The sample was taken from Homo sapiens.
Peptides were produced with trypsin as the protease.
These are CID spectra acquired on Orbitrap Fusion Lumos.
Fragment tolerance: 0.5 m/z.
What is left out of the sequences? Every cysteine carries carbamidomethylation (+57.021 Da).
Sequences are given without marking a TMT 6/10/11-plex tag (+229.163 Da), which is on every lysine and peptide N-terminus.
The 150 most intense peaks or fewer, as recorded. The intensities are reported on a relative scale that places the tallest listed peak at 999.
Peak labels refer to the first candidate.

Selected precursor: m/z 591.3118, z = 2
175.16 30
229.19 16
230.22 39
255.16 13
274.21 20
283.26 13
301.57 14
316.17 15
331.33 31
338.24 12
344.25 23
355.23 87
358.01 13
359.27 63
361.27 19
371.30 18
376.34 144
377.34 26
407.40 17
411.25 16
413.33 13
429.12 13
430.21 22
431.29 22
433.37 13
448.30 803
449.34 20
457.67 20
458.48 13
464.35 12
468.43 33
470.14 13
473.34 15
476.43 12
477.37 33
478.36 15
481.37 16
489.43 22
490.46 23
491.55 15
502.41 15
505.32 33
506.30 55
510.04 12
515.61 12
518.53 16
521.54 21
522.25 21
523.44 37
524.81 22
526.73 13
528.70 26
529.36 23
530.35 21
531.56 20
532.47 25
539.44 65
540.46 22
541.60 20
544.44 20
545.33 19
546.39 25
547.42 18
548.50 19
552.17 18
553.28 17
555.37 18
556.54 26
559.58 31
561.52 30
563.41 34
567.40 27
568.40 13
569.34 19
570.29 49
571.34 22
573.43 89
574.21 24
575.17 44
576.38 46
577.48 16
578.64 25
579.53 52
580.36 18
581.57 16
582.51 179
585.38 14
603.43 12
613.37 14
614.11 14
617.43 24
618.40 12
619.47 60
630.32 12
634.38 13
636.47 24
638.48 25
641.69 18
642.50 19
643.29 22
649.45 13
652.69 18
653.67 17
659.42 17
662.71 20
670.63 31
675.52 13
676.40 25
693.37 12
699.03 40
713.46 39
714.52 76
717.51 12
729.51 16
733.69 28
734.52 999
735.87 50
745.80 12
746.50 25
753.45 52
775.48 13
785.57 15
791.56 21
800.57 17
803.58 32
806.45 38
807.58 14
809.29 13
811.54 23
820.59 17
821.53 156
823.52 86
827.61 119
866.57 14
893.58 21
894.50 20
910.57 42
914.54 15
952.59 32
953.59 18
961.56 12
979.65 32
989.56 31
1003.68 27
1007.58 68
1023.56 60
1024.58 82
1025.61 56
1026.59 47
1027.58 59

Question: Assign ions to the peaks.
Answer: 175.16 (y1+), 448.30 (y3+), 563.41 (y4+), 676.40 (y5+), 823.52 (y6+), 359.27 (b1+), 506.30 (b2+), 619.47 (b3+), 734.52 (b4+), 821.53 (b5+), 1007.58 (b6+), 344.25 (y2-NH3+), 806.45 (y6-NH3+), 803.58 (b5-H2O+), 989.56 (b6-H2O+), 331.33 (a1+), 582.51 (p-H2O++), 449.34 (y3+ isotope), 807.58 (y6-NH3+ isotope)

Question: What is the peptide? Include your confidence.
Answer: EFLDSWR
Confidence: 99%

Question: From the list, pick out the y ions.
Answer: y1, y3, y4, y5 and y6.

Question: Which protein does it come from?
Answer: DNA ligase 4 (LIG4, P49917), residues 41 to 47.